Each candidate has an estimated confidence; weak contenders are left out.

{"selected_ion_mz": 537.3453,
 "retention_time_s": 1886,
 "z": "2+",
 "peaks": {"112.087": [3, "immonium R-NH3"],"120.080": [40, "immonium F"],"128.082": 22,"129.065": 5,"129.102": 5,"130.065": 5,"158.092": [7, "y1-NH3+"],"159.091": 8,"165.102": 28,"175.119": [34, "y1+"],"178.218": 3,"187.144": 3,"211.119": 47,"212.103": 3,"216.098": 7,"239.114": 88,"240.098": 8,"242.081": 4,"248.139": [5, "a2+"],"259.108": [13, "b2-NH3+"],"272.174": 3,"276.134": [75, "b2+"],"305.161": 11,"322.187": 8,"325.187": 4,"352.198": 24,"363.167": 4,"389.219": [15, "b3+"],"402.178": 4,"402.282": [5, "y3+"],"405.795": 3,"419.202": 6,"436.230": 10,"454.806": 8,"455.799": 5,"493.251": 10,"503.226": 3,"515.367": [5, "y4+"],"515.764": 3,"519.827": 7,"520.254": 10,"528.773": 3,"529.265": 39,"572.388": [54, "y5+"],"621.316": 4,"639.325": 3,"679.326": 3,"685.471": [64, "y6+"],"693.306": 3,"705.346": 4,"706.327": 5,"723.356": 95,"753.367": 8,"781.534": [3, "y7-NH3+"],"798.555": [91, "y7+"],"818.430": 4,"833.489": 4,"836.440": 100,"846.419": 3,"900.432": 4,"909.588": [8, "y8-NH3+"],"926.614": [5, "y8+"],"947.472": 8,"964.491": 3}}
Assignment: FQIIGIVKR (confident)
Modifications: none | Calculated monoisotopic mass: 1072.6757 Da | Precursor mass error: +0.3 ppm | Explained intensity: 40% | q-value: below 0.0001 | From protein: YD repeat protein (Fjoh_0606, A5FMC0) | Location: 1483-1491 | Stretches of unproven order: V7-K8

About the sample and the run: The specimen is from Flavobacterium johnsoniae UW101. Conditions of this sample: strain: UW101; extract: SDS-PAGE gel bands, trypsin digest. The protease used was trypsin. For these measurements the instrument was Orbitrap Fusion Lumos.